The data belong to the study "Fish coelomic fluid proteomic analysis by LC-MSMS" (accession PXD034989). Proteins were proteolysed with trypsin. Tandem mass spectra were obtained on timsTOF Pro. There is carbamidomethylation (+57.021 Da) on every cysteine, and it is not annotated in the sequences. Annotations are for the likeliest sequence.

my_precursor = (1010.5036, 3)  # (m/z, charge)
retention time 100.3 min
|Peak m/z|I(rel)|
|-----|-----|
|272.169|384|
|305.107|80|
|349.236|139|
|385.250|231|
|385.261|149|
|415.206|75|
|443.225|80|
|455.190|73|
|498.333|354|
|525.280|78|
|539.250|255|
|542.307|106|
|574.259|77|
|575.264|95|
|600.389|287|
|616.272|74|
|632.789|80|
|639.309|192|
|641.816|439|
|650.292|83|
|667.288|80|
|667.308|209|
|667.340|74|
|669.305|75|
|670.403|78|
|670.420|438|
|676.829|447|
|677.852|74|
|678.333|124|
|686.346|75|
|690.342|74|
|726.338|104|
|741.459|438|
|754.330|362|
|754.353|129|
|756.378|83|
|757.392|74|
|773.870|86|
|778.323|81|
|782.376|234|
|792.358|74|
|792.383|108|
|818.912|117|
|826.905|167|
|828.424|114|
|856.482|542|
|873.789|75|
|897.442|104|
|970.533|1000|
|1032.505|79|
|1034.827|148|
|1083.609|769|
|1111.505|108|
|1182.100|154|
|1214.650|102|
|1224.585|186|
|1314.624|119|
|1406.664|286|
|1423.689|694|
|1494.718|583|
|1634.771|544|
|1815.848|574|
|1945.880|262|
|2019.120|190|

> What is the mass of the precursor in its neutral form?
Computed: 3028.489 Da. Method: (m/z − 1.00728) × 3.

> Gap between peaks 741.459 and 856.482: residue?
Observed difference: 115.023. Matching residue: aspartate (D). Residue mass: 115.027.

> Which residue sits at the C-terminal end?
Arginine, R.

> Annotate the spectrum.
272.169 (y(2)+) | 385.250 (y(3)+) | 498.333 (y(4)+) | 670.420 (y(6)+) | 741.459 (y(7)+) | 856.482 (y(8)+) | 970.533 (y(9)+) | 1083.609 (y(10)+) | 542.307 (y(10)++) | 1214.650 (y(11)+) | 1182.100 (y(23)++) | 539.250 (b(4)+) | 667.308 (b(5)+) | 754.330 (b(6)+) | 1111.505 (b(9)+) | 1224.585 (b(10)+) | 1423.689 (b(13)+) | 1494.718 (b(14)+) | 1815.848 (b(17)+) | 1406.664 (b(13)-NH3+) | 1634.771 (b(16)-H2O+) | 639.309 (a(5)+) | 726.338 (a(6)+)

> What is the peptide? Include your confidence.
FDIYQSPLM[+15.9949]IGAAASAYMINDAATILPR 0.99